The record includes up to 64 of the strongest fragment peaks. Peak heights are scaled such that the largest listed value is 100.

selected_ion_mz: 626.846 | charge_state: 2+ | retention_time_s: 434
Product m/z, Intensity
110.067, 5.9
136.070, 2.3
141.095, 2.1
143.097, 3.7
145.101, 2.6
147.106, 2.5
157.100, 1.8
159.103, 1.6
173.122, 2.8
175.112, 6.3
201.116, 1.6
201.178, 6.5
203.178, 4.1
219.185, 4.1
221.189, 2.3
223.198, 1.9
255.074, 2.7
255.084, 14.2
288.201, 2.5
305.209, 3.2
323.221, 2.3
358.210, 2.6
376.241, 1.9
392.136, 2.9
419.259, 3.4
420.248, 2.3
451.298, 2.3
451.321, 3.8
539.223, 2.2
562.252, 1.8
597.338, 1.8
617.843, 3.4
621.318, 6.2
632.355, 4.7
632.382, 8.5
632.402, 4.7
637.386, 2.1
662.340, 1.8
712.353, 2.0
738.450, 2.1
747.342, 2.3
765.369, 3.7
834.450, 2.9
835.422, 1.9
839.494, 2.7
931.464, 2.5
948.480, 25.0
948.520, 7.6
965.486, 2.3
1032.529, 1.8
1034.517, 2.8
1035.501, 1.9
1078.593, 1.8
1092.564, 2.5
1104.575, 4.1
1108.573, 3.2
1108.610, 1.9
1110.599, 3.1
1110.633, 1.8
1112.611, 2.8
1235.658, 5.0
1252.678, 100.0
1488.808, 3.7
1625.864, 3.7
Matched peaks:
288.20	y2
358.21	y3-17
419.26	b1
617.84	parent-18^2
621.32	b3
632.38	y6
765.37	b5
965.49	b7
1252.68	parent
Interpretation: (itraq8)-NSDGSISIR (toss-up, 40%)
Observed mass: 1251.677 Da

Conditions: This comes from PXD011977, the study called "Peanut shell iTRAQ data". Origin (species): Arachis hypogaea. Conditions of this sample: run type: fraction series; material: shell; extract: high-pH reversed-phase peptide fraction; itraq channels: mixed treatment conditions. Digestion: trypsin. Acquired on TripleTOF 5600.